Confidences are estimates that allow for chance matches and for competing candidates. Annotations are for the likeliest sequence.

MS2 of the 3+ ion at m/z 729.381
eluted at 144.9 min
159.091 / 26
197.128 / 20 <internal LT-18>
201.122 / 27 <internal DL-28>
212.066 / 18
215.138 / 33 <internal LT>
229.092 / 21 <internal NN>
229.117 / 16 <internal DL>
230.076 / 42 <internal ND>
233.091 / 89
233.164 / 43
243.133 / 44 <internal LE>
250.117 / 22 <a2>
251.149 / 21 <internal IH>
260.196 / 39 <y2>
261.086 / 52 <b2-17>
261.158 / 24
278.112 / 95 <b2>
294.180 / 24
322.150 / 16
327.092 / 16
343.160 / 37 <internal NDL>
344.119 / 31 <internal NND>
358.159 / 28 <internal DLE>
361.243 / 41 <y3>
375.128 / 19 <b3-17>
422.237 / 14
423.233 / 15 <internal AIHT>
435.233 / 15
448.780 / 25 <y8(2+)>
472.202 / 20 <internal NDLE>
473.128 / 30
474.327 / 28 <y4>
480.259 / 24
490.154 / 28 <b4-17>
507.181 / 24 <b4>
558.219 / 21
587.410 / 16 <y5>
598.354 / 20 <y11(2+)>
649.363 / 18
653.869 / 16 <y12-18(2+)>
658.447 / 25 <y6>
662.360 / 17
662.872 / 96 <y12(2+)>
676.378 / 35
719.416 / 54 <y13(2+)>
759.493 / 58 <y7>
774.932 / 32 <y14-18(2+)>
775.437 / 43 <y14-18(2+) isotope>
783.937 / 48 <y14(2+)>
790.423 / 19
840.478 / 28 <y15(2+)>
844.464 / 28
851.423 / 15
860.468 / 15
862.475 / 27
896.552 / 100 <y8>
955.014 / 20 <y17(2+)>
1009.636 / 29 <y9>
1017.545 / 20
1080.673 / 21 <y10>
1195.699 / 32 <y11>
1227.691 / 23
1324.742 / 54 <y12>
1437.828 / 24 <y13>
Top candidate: YNNDLELEDAIHTAILTLK (prob. 99%)
Chemical formula: C97H156N24O33 | Bond coverage: 15 of 18 | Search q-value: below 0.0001 | Taxon: Sparus aurata | Measured neutral mass: 2185.121 Da | Residues the ladder does not order: Y1-N2, N3-D4, L18-K19

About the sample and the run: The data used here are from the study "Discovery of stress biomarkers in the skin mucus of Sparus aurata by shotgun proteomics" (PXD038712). Sample species: Sparus aurata. Conditions of this sample: material: skin mucus; treatment: hypoxia. The peptides result from digestion with trypsin. Which instrument? Q Exactive.